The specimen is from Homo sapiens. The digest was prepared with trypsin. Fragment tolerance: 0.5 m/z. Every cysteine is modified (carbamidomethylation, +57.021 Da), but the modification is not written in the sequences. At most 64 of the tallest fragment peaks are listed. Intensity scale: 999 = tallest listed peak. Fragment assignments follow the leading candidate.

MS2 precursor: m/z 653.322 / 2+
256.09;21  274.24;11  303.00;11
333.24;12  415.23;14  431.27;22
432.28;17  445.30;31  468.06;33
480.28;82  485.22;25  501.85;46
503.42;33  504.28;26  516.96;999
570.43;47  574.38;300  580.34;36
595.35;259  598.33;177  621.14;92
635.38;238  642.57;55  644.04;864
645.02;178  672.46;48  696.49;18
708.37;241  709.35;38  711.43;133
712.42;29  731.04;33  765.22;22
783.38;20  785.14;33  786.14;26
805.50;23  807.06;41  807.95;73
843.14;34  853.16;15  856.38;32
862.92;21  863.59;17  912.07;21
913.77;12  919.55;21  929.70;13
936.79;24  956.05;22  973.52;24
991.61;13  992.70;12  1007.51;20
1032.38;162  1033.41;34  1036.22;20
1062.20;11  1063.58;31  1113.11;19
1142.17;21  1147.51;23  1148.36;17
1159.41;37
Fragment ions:
y3 333.24
y4 480.28
y5 595.35
y6 708.37
y9++ 516.96
y10 1147.51
y10++ 574.38
b6 598.33
b7 711.43
b9 973.52
b11 1159.41
b3-H2O 256.09
b6-H2O 580.34
y9 or a10 1032.38
precursor-H2O++ 644.04
y6 isotope 709.35
b7 isotope 712.42
y10 isotope 1148.36
Leading candidate: GTDPQVIDM[Oxidation]SVK
Est. probability: 99%
Formula: C54H92N14O21S
Explained intensity: 68%
Cleavages seen: 7 of 11
From protein: Intermembrane lipid transfer protein VPS13A (VPS13A, Q96RL7)
Position in protein: 1636-1647
Species: Homo sapiens
Neutral mass: 1304.629 Da